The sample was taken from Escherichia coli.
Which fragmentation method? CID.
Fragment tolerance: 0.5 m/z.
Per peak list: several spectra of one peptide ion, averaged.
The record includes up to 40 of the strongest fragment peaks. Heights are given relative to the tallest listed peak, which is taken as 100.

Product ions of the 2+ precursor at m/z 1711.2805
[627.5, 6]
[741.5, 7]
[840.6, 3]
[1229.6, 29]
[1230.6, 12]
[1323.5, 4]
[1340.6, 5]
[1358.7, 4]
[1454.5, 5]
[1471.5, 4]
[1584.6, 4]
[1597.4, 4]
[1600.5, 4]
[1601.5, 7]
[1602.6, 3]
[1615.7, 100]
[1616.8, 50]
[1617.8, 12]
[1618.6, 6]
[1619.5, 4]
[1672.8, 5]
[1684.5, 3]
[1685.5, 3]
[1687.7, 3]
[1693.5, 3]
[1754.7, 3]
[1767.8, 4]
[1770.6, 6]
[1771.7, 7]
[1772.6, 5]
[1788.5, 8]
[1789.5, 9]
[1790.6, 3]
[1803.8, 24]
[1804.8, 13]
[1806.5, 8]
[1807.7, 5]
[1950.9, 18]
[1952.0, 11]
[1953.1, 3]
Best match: NDLSYAGNFLNMMFSTPC(cam)EPYEVNPILER
How sure: strong, 90%
Runners-up: none close
Mods: carbamidomethylation on C18; Elemental formula: C151H225N37O48S3; Share of listed intensity explained: 79%; Protein match: Citrate synthase (gltA, P0ABH7); Residues: 190-218; Organism: Escherichia coli
Matched peaks: y5 (627.5); y6 (741.5); y7 (840.6); y10 (1229.6); y11 (1358.7); y13 (1615.7); y15 (1803.8); y16 (1950.9); b13 (1471.5); b16 (1806.5); b12-NH3 (1323.5); b13-NH3 (1454.5); b14-H2O (1600.5); b14-NH3 (1601.5); b15-H2O (1687.7); b16-NH3 (1789.5); y10 isotope (1230.6); b14-NH3 isotope (1602.6); y13 isotope (1616.8); b16-NH3 isotope (1790.6); y15 isotope (1804.8); b16 isotope (1807.7); y16 isotope (1952.0)